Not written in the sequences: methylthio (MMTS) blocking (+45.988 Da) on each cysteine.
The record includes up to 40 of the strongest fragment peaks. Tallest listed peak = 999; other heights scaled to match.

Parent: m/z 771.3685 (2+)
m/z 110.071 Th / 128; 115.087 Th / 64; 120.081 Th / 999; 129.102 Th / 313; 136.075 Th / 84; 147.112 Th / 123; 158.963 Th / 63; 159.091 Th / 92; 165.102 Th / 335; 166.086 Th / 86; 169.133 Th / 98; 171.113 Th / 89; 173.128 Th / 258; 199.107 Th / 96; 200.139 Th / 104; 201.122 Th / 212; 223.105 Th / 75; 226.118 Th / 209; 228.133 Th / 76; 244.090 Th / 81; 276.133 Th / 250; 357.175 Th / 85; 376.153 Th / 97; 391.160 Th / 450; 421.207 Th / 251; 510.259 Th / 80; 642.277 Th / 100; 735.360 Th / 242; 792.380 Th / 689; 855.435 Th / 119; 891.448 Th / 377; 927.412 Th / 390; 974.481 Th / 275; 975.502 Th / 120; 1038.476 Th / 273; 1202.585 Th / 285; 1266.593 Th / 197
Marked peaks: 147.112 = y1 +K; 510.259 = y4 +SFE; 735.360 = y6 +PQ; 792.380 = y7 +G; 891.448 = y8 +V; 1038.476 = y9 +M[+15.9949]; 276.133 = b2 +FQ; 391.160 = b3 +D; 1266.593 = b11; 129.102 = y1-H2O; 1202.585 = b11-CH4SO; 226.118 = internal PQ; 244.090 = internal QD; 357.175 = internal QDI; 376.153 = internal DIM[+15.9949]; 120.081 = imm F
Leading candidate: FQDIM[+15.9949]VGPQSFEK
Match confidence: confident, 99%
PTMs: oxidation on M5
Molecular formula: C69H104N16O22S
Monoisotopic mass: 1540.7232 Da
Share of listed intensity explained: 60%
Bond coverage: 9 of 12
Residues whose order the peaks leave open: F1-Q2, P8-Q9, S10-F11

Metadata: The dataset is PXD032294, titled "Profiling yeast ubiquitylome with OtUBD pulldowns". The sample was obtained from Saccharomyces cerevisiae. The sample: material: whole cell lysate, affinity pulldown eluate; medium: YPD; time: mid-exponential phase. The digest was prepared with trypsin. The instrument was Q Exactive.